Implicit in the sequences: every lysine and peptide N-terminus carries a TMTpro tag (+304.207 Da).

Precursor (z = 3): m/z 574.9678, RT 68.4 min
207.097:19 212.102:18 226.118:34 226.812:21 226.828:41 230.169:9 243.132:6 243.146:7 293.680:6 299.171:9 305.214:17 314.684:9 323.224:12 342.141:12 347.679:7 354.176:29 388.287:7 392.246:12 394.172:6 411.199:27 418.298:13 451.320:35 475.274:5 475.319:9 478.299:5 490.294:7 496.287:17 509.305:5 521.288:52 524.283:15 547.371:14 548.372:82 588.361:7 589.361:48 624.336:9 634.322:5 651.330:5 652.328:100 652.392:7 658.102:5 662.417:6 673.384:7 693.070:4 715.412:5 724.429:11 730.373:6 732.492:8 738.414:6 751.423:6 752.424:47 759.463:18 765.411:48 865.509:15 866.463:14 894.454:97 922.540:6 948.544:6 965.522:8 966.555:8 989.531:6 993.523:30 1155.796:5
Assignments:
m/z 207.10: y2 +ST
m/z 730.37: y7
m/z 392.25: b1 +S
m/z 521.29: b2 +E
m/z 652.33: b3 +M
m/z 765.41: b4 +L
m/z 894.45: b5 +E
m/z 993.52: b6 +V
m/z 634.32: b3-H2O
m/z 624.34: a3
m/z 866.46: a5
m/z 965.52: a6
m/z 299.17: internal QGI
m/z 354.18: internal PQQ
m/z 411.20: internal PQQG
m/z 524.28: internal PQQGI
m/z 305.21: whole tag
Proposed sequence: SEMLEVPQQGIST
Chance of being right: 99%
Calculated monoisotopic mass: 1721.8830 Da | Precursor mass error: -0.9 ppm | Matched intensity: 44% | Backbone bonds with an ion: 7 of 12 | Observed mass: 1721.882 Da | Order taken from the database: P7-I11, S12-T13
Another precursor seems to contribute: LGNYLTPNPK, 3+, precursor 575.68. Ions: y1 451.32, b2 475.32, y2 548.37, b3 589.36, y3 662.42, b4 752.42, y4 759.46, b5 865.51, b6 966.56

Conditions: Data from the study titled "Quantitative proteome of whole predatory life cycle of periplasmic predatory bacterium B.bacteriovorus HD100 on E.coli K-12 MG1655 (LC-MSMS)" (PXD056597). Sample species: Bdellovibrio bacteriovorus HD100. Conditions of this sample: strain: HD100 and K-12 MG1655; material: cell pellet; genotype: wild type; medium: Ca/HEPES buffer. Digested with trypsin. Mass spectrometer used: Orbitrap Fusion Lumos.